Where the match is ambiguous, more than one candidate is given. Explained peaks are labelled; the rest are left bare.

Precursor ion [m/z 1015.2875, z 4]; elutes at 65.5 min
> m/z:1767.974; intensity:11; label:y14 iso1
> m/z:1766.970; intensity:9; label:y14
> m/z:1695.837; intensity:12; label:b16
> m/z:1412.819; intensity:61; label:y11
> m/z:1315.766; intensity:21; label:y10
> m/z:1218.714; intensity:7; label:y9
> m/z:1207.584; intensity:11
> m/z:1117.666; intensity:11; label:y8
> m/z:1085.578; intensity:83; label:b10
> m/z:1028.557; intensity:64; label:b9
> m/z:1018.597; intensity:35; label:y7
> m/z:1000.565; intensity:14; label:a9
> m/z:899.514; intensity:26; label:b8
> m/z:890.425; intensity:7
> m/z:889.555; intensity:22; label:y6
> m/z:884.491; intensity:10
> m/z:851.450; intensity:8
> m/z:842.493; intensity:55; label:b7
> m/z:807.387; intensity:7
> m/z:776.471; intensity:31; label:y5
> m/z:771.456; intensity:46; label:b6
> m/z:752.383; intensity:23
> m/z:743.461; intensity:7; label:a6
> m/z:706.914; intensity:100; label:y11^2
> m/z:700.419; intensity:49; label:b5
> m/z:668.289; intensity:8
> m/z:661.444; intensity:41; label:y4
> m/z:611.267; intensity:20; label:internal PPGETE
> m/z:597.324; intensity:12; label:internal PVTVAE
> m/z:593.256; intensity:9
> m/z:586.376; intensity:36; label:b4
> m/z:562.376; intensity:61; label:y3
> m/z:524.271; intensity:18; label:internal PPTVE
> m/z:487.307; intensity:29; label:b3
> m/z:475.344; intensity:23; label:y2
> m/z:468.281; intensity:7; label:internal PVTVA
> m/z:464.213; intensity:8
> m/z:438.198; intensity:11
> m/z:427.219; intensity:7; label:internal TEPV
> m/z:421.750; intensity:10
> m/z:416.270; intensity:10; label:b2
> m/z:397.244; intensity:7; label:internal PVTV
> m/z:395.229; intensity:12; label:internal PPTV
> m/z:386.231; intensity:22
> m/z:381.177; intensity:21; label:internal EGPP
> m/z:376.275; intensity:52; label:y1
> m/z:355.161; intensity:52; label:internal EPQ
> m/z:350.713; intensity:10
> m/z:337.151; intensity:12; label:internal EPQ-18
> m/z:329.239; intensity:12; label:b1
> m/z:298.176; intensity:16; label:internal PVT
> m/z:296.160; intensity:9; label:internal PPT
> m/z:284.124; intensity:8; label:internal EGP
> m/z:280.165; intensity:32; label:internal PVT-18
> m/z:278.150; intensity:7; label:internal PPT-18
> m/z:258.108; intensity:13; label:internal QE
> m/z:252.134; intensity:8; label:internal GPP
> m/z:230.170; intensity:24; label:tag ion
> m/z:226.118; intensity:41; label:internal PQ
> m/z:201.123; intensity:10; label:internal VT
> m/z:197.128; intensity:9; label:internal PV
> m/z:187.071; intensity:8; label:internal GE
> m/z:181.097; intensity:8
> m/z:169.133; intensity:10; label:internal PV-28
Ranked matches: {"[TMT6plex]-VSAVNAAGEGPPGETEPVTVAEPQEPPTVELDVSVK[TMT6plex]": "99%"}
Modified residues: a TMT 6/10/11-plex tag on the N-terminus and a TMT 6/10/11-plex tag on K36; Calculated monoisotopic mass: 4057.1149 Da; Error: +1.5 ppm; Backbone bonds with an ion: 23 of 35; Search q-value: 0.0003; Precursor neutral mass: 4057.121 Da; Order not fixed by the main ion series: P11-E16, P17-E22, P23-E25

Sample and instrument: organism=Mus musculus. Digestion: trypsin. The instrument was Orbitrap Fusion Lumos.